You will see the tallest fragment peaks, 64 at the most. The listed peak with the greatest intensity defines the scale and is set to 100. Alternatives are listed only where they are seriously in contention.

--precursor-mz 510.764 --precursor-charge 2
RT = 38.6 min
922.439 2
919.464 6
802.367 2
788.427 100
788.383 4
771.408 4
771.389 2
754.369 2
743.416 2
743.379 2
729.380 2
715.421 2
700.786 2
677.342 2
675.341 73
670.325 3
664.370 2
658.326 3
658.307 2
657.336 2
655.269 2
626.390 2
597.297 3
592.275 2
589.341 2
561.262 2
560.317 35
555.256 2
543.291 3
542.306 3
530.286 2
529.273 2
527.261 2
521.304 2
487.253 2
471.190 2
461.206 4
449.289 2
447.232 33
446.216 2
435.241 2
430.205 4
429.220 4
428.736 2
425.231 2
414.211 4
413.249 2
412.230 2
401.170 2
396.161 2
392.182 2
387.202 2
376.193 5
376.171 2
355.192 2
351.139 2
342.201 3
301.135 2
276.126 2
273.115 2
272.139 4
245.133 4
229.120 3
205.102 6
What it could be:
* TMLDIASNR | high, 99%
Modified residues: none; Elemental formula: C41H73N13O15S; Backbone bonds with an ion: 6 of 8; Protein match: Protein phosphatase 1 regulatory subunit 7 (PPP1R7, Q15435); Species: Homo sapiens; Measured neutral mass: 1019.513 Da
Peak identities: 376.193 [y_3], 447.232 [y_4], 560.317 [y_5], 675.341 [y_6], 788.427 [y_7], 919.464 [y_8], 461.206 [b_4], 429.220 [y_4-H2O], 430.205 [y_4-NH3], 542.306 [y_5-H2O], 543.291 [y_5-NH3], 657.336 [y_6-H2O], 205.102 [a_2], 229.120 [internal-LD], 245.133 [internal-ML], 342.201 [internal-LDI]

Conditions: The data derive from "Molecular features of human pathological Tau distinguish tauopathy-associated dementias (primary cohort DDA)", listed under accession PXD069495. The sample is from Homo sapiens. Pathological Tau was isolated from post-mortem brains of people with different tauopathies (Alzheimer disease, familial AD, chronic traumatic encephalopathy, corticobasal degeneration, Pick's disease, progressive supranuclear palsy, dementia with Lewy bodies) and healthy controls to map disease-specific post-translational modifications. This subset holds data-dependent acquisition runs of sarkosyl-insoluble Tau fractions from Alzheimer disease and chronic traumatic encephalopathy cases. Recorded for this sample: material: cerebral cortex; clinical group: chronic traumatic encephalopathy; extract: sarkosyl-insoluble fraction. The digest was prepared with trypsin. Recorded on timsTOF Pro.